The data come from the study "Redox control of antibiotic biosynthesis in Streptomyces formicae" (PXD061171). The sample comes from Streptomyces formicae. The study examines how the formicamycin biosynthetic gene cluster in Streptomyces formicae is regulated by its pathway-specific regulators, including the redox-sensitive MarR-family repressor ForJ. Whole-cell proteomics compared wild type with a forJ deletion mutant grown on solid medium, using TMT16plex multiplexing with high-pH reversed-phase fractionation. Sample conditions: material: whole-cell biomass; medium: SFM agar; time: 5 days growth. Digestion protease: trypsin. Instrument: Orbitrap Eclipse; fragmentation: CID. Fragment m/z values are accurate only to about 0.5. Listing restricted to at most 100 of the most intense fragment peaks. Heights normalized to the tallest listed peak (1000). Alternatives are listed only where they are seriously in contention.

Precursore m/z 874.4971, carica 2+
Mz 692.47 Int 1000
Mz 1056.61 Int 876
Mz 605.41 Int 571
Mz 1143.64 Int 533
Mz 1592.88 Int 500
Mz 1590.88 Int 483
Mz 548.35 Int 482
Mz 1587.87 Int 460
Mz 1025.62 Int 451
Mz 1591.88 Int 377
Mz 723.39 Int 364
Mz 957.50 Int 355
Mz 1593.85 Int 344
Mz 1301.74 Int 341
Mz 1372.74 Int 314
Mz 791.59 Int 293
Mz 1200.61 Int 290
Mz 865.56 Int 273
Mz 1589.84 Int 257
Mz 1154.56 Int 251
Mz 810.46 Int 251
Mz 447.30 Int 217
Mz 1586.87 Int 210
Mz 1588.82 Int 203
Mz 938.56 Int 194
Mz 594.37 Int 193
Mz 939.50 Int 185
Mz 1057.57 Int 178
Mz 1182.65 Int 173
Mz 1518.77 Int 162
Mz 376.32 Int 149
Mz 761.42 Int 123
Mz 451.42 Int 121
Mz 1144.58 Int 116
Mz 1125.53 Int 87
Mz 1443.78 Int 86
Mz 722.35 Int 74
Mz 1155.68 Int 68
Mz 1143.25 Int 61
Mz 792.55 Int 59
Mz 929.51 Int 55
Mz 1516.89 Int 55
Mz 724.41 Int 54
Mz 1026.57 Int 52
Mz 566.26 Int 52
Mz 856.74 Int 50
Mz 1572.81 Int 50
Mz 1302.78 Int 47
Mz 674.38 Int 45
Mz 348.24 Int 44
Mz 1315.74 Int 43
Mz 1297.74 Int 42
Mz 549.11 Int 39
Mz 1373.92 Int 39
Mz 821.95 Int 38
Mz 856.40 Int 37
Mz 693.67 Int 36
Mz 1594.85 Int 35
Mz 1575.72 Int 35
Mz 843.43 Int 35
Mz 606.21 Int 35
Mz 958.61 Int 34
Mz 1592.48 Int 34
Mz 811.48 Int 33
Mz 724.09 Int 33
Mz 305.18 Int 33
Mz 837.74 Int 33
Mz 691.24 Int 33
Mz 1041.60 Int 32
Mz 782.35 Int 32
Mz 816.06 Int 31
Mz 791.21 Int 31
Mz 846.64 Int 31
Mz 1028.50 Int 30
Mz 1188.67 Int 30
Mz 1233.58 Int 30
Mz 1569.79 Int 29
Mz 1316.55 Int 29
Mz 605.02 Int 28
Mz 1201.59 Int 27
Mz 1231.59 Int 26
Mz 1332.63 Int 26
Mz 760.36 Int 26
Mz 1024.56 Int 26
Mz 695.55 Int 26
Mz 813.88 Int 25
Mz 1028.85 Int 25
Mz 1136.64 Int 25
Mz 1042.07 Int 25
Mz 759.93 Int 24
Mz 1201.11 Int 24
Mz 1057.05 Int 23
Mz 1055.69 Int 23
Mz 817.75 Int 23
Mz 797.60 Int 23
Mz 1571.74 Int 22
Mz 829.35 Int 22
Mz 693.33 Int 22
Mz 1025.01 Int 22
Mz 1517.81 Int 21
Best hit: [+304.2071]-AAFESFVSGPK[+304.2071] (confidence 0.99)
Mods: a TMTpro tag on the N-terminus and a TMTpro tag on K11
Explained intensity: 62%
Backbone bonds with an ion: 10 of 10
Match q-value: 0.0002
Observed mass: 1746.980 Da
Stretches of unproven order: none
Annotated peaks: 451.42: y1; 548.35: y2; 605.41: y3; 692.47: y4; 791.59: y5; 938.56: y6; 1025.62: y7; 1154.56: y8; 1301.74: y9; 1372.74: y10; 376.32: b1; 447.30: b2; 594.37: b3; 723.39: b4; 810.46: b5; 957.50: b6; 1056.61: b7; 1143.64: b8; 1200.61: b9; 1297.74: b10; 674.38: y4-18; 1136.64: y8-18; 1125.53: b8-18; 1182.65: b9-18; 348.24: a1; 929.51: a6; 865.56: parent-18^2; 606.21: y3 isotope; 693.33: y4 isotope; 811.48: b5 isotope; 958.61: b6 isotope; 1026.57: y7 isotope; 1144.58: b8 isotope; 1155.68: y8 isotope; 1302.78: y9 isotope; 1373.92: y10 isotope